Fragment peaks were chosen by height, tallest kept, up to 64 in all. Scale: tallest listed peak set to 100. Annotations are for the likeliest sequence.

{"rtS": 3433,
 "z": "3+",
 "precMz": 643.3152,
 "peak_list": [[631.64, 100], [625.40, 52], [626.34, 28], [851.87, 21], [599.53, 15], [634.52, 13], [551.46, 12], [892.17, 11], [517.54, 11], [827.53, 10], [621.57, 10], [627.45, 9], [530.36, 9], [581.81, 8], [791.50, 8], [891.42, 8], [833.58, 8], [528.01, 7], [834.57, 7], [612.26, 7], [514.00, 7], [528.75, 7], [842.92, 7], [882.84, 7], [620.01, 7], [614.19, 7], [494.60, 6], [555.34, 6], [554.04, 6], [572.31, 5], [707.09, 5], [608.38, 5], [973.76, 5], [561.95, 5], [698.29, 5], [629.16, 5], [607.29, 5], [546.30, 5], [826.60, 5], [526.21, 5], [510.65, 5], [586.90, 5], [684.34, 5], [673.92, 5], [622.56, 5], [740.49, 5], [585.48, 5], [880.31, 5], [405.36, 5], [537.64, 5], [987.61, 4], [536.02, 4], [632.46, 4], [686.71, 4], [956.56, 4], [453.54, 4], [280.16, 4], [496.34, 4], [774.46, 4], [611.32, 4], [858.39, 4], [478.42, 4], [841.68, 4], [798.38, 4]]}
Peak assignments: y6 (740.49), y7 (827.53), y8 (956.56), y15++ (851.87), b6 (631.64), b8 (858.39), b10++ (551.46), b6 13C (632.46)
Possible identities:
1. LLTGMDQVNESTESYIK [almost certain, 99%]
Modified residues: none
Chemical formula: C82H134N20O31S
Precursor error: -0.4 ppm
Bonds covered: 6 of 16
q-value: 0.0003
Measured neutral mass: 1926.924 Da
Residues the ladder does not order: T3-D6, Q7-V8, T12-K17

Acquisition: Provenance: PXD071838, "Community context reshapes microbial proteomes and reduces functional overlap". Protease used: trypsin. Fragmentation used: CID. Fragments were measured at unit resolution, so match them within 0.5 m/z.